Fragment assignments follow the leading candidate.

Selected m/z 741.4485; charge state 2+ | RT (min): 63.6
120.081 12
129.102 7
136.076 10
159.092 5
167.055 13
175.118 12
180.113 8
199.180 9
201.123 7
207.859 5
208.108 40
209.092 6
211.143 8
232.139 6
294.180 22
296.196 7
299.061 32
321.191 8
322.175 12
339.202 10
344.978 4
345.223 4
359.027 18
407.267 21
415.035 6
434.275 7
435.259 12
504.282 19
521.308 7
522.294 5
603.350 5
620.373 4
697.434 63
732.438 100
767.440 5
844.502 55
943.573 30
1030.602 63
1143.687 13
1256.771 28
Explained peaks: y1 +R = 175.12, y2 +G = 232.14, y3 +L = 345.22, y7 = 697.43, y8 +F = 844.50, y9 +V = 943.57, y10 +S = 1030.60, y11 +L = 1143.69, y12 +L = 1256.77, b3 +QPL = 339.20, b2-H2O = 208.11, b2-NH3 = 209.09, b3-H2O = 321.19, b3-NH3 = 322.18, b4-H2O = 434.28, b4-NH3 = 435.26, b5-H2O = 521.31, b5-NH3 = 522.29, b6-H2O = 620.37, b7-H2O = 767.44, parent-H2O++ = 732.44, int LS = 201.12, int PL = 211.14, immonium F = 120.08
Best candidate: QPLLSVFPAALLGR
Confidence in the match: 0.99
Alternatives: none in contention
Modifications: none; Molecular formula: C70H116N18O17; Mass error: +4.0 ppm; Explained intensity: 73%; Bonds covered: 9 of 13; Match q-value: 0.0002; Residues whose order the peaks leave open: Q1-P2, P8-L11

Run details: Proteolysis was carried out with trypsin. These are HCD spectra acquired on Q Exactive.